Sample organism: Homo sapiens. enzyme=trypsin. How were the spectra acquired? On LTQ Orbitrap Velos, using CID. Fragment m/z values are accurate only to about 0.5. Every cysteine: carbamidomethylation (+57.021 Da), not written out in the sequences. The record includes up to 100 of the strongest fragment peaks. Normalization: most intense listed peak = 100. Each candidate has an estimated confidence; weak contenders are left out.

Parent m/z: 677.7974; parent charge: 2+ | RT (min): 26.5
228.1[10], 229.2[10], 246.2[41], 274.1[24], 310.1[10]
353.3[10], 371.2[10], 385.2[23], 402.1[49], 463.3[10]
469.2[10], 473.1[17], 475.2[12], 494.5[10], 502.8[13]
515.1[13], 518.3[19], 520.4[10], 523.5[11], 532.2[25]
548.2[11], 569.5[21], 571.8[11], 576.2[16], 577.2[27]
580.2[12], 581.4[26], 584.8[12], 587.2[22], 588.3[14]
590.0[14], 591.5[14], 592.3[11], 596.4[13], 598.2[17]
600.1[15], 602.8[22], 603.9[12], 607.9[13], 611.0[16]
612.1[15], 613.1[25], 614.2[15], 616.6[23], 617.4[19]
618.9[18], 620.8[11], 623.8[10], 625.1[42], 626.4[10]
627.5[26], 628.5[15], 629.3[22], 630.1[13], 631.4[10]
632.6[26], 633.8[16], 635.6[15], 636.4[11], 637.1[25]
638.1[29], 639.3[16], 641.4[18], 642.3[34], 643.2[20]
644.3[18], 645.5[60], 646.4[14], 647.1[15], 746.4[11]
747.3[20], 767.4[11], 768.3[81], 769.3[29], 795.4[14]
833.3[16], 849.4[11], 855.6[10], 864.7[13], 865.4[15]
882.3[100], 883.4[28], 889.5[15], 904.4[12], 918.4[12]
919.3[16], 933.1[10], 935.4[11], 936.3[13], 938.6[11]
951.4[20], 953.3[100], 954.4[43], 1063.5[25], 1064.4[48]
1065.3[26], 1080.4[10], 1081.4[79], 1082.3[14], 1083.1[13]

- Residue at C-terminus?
  Lysine, K.

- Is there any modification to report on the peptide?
  Yes, it is modified: oxidation on M8 and a heavy SILAC label on K11.

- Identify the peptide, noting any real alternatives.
  1. CLQANSYM(ox)ESK(+8), very high, 99%

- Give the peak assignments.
  m/z 371.2: y3
m/z 518.3: y4
m/z 768.3: y6
m/z 882.3: y7
m/z 953.3: y8
m/z 1081.4: y9
m/z 274.1: b2
m/z 402.1: b3
m/z 473.1: b4
m/z 587.2: b5
m/z 936.3: y8-NH3
m/z 1064.4: y9-NH3
m/z 246.2: a2
m/z 769.3: y6 iso1
m/z 883.4: y7 iso1
m/z 954.4: y8 iso1
m/z 1065.3: y9-NH3 iso1
m/z 1082.3: y9 iso1

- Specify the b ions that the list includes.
  b2, b3, b4 and b5.

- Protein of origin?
  Cx9C motif-containing protein 4 (CMC4, P56277), residues 17 to 27.

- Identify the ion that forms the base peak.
  For m/z 882.3, the assignment is y7: the last 7 residues (NSYMESK), charge 1+.